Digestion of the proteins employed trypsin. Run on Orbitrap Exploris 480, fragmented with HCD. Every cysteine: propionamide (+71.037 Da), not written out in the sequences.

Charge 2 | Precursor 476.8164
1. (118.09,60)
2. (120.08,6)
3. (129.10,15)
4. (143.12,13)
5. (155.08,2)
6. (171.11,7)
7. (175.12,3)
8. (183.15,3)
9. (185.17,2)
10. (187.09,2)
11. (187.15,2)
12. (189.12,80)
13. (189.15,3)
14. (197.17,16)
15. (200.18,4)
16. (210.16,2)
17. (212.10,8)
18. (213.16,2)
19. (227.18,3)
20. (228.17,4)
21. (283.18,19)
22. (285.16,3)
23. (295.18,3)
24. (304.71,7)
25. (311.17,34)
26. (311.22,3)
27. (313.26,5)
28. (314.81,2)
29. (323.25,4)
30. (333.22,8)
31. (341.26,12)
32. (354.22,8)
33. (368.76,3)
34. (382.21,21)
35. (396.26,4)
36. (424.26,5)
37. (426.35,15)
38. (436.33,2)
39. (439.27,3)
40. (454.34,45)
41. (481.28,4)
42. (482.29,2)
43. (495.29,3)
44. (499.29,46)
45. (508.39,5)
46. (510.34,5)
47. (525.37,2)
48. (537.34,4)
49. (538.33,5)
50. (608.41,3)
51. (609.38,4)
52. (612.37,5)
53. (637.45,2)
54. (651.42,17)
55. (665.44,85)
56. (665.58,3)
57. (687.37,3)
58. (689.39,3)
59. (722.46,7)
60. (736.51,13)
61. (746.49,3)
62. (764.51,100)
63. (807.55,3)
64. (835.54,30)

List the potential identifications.
KVIIPGGVAV - 99%

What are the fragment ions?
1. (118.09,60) y(1)+
2. (120.08,6) n/a
3. (129.10,15) n/a
4. (143.12,13) n/a
5. (155.08,2) internal PG
6. (171.11,7) y(2)-H2O+
7. (175.12,3) n/a
8. (183.15,3) n/a
9. (185.17,2) internal VI-CO
10. (187.09,2) n/a
11. (187.15,2) n/a
12. (189.12,80) y(2)+
13. (189.15,3) n/a
14. (197.17,16) n/a
15. (200.18,4) a(2)+
16. (210.16,2) b(2)-H2O+
17. (212.10,8) internal PGG
18. (213.16,2) internal VI
19. (227.18,3) internal II
20. (228.17,4) b(2)+
21. (283.18,19) n/a
22. (285.16,3) internal GGVA
23. (295.18,3) n/a
24. (304.71,7) b(6)++
25. (311.17,34) internal PGGV
26. (311.22,3) n/a
27. (313.26,5) a(3)+
28. (314.81,2) n/a
29. (323.25,4) b(3)-H2O+
30. (333.22,8) b(7)++
31. (341.26,12) b(3)+
32. (354.22,8) n/a
33. (368.76,3) n/a
34. (382.21,21) internal PGGVA
35. (396.26,4) n/a
36. (424.26,5) n/a
37. (426.35,15) a(4)+
38. (436.33,2) b(4)-H2O+
39. (439.27,3) n/a
40. (454.34,45) b(4)+
41. (481.28,4) n/a
42. (482.29,2) n/a
43. (495.29,3) n/a
44. (499.29,46) y(6)+
45. (508.39,5) n/a
46. (510.34,5) n/a
47. (525.37,2) n/a
48. (537.34,4) n/a
49. (538.33,5) n/a
50. (608.41,3) n/a
51. (609.38,4) n/a
52. (612.37,5) y(7)+
53. (637.45,2) n/a
54. (651.42,17) n/a
55. (665.44,85) b(7)+
56. (665.58,3) n/a
57. (687.37,3) n/a
58. (689.39,3) n/a
59. (722.46,7) n/a
60. (736.51,13) n/a
61. (746.49,3) b(8)-H2O+
62. (764.51,100) b(8)+
63. (807.55,3) a(9)+
64. (835.54,30) b(9)+

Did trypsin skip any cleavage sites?
No cut occurred after K1, so the count is 1.